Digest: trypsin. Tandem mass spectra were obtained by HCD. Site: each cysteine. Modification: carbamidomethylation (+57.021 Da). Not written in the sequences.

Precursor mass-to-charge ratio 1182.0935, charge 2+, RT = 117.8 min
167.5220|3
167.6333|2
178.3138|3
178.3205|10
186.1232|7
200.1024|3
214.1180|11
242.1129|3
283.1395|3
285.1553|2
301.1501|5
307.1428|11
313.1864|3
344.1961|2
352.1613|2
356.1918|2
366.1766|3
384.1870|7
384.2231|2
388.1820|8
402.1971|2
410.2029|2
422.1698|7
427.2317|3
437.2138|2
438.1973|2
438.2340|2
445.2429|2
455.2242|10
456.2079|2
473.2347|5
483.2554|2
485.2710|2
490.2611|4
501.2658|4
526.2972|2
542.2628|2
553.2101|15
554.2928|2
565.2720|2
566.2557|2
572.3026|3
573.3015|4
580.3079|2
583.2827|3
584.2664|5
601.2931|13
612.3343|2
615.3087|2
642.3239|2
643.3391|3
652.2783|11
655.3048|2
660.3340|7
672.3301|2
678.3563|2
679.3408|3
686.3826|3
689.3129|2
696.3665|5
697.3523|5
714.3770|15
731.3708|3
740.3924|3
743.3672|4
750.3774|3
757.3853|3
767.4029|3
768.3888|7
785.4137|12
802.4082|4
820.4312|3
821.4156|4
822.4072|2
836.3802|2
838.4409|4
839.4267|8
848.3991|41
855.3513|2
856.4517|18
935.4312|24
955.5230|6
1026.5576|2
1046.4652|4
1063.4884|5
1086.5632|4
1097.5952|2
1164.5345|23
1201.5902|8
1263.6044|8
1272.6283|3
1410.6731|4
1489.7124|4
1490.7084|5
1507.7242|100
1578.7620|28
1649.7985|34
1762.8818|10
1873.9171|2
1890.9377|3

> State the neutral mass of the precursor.
(m/z − 1.00728) × 2 = 2362.172 Da.

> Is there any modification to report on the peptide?
No, there is none to report.

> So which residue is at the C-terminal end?
Lysine, K.

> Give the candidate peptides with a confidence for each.
NVSTAQIAAPFVTQSPVVMDCK 99%

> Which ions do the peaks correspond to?
y13+	1507.7242
y7+	848.3991
y15+	1649.7985
y14+	1578.7620
y8+	935.4312
y10+	1164.5345
b9+	856.4517
b7+	714.3770
y4+	553.2101
b6+	601.2931
b8+	785.4137
y5+	652.2783
b2+	214.1180
y2+	307.1428
b5-H2O+	455.2242
y16+	1762.8818
b9-NH3+	839.4267
STAQ internal	388.1820
y11+	1263.6044
b4-H2O+	384.1870
a2+	186.1232
y3+	422.1698
PFVTQS internal	660.3340
b8-NH3+	768.3888
b7-NH3+	697.3523
y9+	1063.4884
b7-H2O+	696.3665
b6-NH3+	584.2664
b5+	473.2347
b3+	301.1501
y13-NH3+	1490.7084
a6+	573.3015
y9-NH3+	1046.4652
y13-H2O+	1489.7124
y12+	1410.6731
b9-H2O+	838.4409
AQI internal	313.1864
b3-H2O+	283.1395
b8-H2O+	767.4029
b6-H2O+	583.2827
y17+	1890.9377
a7+	686.3826
AQ internal	200.1024
PFV internal	344.1961
PVVMD internal	542.2628
AQIA internal	384.2231
b5-NH3+	456.2079
y17-NH3+	1873.9171
a5+	445.2429
b4+	402.1971

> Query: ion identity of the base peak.
mz=1507.7242; ion=y13+; description=the last 13 residues (PFVTQSPVVMDCK), charge 1+